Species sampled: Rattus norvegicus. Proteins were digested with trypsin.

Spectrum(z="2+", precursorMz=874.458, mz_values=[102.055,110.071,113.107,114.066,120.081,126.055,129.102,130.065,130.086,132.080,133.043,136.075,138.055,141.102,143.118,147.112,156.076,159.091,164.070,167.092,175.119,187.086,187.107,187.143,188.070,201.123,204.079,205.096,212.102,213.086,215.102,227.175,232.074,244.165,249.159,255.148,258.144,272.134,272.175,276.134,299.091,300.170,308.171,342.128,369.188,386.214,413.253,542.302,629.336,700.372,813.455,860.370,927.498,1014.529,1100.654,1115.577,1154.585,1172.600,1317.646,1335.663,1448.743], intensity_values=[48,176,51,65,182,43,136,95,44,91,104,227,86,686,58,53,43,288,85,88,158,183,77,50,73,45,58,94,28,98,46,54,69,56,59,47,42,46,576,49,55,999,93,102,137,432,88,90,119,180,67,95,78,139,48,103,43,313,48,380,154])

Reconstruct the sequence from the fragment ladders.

Since the precursor at m/z 874.458 has charge 2+, its neutral mass is 1746.901 Da.

y series | from C-terminus | start H2O + H+ (19.018):
y1 175.119: +156.101 = R
y3 386.214: +211.095 = a gap that could be N + P
y? 542.302: +156.088 = a gap that could be R, or G + V
y? 629.336: +87.034 = S
y? 700.372: +71.036 = A
y? 813.455: +113.083 = L/I
y? 927.498: +114.043 = N
y? 1014.529: +87.031 = S
y? 1115.577: +101.048 = T
y? 1172.600: +57.023 = G
y? 1335.663: +163.063 = Y
y? 1448.743: +113.080 = L/I
What is left from the last y ion to MH+: 299.17 = a gap that could be L/I + W

For the b series, read from the N-terminus and start from a proton (1.007):
b2 300.170: +299.163 = a gap that could be L/I + W
b3 413.253: +113.083 = L/I

What the steps support is [gap 299.163]LYGTSNLAS[gap 156.088][gap 211.095]R; they leave the rest open. Any L could be I.

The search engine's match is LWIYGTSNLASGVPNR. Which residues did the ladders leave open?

Gap 299.163 -> LW (299.163)
Gap 156.088 -> GV (156.090)
Gap 211.095 -> PN (211.096)
Whole peptide: calculated 1746.905 Da, measured 1746.901.

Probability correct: 99%
What each peak is: [(300.170, "b2"), (272.175, "a2"), (386.214, "y3"), (1335.663, "y13"), (1172.600, "y12"), (159.091, "imm. W"), (136.075, "imm. Y"), (700.372, "y7"), (175.119, "y1"), (1448.743, "y14"), (1014.529, "y10"), (369.188, "y3-17"), (629.336, "y6"), (1115.577, "y11"), (542.302, "y5"), (413.253, "b3"), (927.498, "y9"), (813.455, "y8"), (1317.646, "y13-18"), (272.134, "y2-17"), (1154.585, "y12-18"), (212.102, "internal-PN")]